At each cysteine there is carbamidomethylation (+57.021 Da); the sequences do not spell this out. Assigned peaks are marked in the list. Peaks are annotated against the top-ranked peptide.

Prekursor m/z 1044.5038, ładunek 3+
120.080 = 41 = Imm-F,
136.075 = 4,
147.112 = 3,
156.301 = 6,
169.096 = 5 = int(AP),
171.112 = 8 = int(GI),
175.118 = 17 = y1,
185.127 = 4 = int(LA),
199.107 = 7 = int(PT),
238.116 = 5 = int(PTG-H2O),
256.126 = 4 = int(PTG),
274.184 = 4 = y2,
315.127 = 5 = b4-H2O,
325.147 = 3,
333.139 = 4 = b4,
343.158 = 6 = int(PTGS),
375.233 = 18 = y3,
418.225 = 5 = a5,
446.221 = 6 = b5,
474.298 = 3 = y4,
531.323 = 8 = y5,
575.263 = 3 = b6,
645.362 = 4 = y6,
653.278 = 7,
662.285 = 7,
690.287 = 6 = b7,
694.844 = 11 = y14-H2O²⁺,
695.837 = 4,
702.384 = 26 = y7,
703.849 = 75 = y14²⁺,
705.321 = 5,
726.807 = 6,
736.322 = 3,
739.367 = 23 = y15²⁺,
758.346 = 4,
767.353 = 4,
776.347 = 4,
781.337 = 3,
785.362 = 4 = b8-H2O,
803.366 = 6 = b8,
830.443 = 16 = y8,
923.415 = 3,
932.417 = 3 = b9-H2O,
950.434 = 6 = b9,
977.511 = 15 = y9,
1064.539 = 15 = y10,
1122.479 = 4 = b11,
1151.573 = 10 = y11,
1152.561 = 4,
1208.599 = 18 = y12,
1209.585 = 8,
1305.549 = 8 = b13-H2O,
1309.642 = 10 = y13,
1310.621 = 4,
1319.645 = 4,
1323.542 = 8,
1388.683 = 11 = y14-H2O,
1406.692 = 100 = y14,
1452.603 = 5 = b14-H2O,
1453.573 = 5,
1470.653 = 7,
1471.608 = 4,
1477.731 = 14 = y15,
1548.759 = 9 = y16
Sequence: STSGIEDLFGDNSFLAAPTGSSFQGNGVTVR (99%)
Modifications: none | Formula: C135H207N37O49 | Calculated mass: 3130.4843 Da | Precursor error: +1.7 ppm | Bond coverage: 23 of 30 | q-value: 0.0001 | Observed mass: 3130.490 Da | Order not fixed by the main ion series: S1-G4, G10-D11, N12-L15

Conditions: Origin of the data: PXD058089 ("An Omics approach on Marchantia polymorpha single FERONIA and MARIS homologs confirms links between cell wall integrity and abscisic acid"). Sampled organism(s): Marchantia polymorpha. Experimental condition: run type: fraction series; material: thallus with rhizoids; pooled conditions: Tak-1, Tak-2, Mpfer-1, Mpmri-1; extract: strong cation exchange fractionation; fraction: SCX fraction 7. The peptides result from digestion with trypsin. Tandem mass spectra were obtained on Q Exactive Plus by means of HCD fragmentation.